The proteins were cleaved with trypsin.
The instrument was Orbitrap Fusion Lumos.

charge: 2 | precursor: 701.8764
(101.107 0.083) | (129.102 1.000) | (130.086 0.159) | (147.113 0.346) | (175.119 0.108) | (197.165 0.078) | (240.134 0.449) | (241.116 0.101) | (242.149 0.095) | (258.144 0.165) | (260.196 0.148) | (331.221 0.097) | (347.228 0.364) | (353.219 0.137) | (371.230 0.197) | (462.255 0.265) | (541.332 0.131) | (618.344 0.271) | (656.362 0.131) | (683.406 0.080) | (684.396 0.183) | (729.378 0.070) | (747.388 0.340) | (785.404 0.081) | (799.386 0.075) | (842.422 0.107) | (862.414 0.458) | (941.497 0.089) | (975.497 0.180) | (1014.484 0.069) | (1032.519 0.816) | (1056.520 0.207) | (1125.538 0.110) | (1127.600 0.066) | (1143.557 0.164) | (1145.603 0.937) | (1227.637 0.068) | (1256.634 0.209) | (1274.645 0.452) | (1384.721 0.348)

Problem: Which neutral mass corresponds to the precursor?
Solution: A neutral mass of 1401.738 Da follows from (m/z − 1.00728) × 2.

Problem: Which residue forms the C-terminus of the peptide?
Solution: It is lysine (K).

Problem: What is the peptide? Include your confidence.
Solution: KELGLDEGVDSLK
Conf.: 99%

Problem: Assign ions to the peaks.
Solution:
  101.107 a1
  129.102 y1-H2O
  130.086 y1-NH3
  147.113 y1
  240.134 b2-H2O
  241.116 b2-NH3
  258.144 b2
  260.196 y2
  347.228 y3
  353.219 b3-H2O
  371.230 b3
  462.255 y4
  541.332 b5
  618.344 y6
  656.362 b6
  729.378 y7-H2O
  747.388 y7
  785.404 b7
  842.422 b8
  862.414 y8
  941.497 b9
  975.497 y9
  1032.519 y10
  1056.520 b10
  1125.538 b11-H2O
  1127.600 y11-H2O
  1143.557 b11
  1145.603 y11
  1256.634 b12
  1274.645 y12

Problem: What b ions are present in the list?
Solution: b2, b3, b5, b6, b7, b8, b9, b10, b11 and b12.

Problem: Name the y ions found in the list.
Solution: y1, y2, y3, y4, y6, y7, y8, y9, y10, y11 and y12.

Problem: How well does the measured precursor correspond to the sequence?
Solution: Calculated m/z: 701.8748; error: +2.2 ppm.